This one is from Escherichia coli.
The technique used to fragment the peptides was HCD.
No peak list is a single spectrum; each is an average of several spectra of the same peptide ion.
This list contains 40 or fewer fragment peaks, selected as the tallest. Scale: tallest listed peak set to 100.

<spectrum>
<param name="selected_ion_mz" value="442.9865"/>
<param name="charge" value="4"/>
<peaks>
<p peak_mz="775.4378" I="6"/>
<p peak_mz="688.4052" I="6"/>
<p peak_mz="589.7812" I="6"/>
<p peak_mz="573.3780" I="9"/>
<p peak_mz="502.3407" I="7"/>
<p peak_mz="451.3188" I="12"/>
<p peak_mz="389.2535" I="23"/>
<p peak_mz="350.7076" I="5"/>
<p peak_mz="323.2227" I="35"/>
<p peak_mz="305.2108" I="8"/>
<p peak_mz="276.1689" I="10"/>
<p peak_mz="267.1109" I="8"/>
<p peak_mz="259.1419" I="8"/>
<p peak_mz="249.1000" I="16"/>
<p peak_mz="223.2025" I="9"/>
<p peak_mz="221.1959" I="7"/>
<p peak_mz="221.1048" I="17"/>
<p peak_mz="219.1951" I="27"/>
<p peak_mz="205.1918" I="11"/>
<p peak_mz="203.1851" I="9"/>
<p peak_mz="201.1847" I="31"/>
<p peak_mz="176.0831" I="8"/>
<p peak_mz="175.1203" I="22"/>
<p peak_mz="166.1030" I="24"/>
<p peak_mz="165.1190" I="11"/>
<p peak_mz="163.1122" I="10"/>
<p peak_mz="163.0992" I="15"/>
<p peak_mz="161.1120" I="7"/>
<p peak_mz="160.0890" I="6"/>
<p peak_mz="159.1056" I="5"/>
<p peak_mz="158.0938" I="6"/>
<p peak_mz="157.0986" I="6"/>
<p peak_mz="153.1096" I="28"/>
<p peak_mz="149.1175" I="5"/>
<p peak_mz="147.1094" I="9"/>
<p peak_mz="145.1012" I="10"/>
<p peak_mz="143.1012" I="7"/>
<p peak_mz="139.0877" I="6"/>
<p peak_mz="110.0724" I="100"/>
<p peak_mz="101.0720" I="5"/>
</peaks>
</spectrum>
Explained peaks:
m/z 175.1203: y1
m/z 276.1689: y2
m/z 389.2535: y3
m/z 502.3407: y4
m/z 573.3780: y5
m/z 688.4052: y6
m/z 775.4378: y7
m/z 158.0938: y1-NH3
m/z 259.1419: y2-NH3
m/z 589.7812: b8-H2O^2+
m/z 101.0720: imm(Q)
m/z 110.0724: imm(H)
m/z 305.2108: intact tag
Ranked matches:
- [iTRAQ8plex]-EHGTQHSDAILTR (prob. 99%)
Modifications: an iTRAQ 8-plex tag on the N-terminus
Chemical formula: C67[13C]7H121N24[15N]O25
Monoisotopic mass: 1767.9171 Da
Bonds covered: 7 of 12
Protein: Gamma-glutamyl phosphate reductase (proA, P07004)
Location: 335-347
Residues the ladder does not order: E1-H6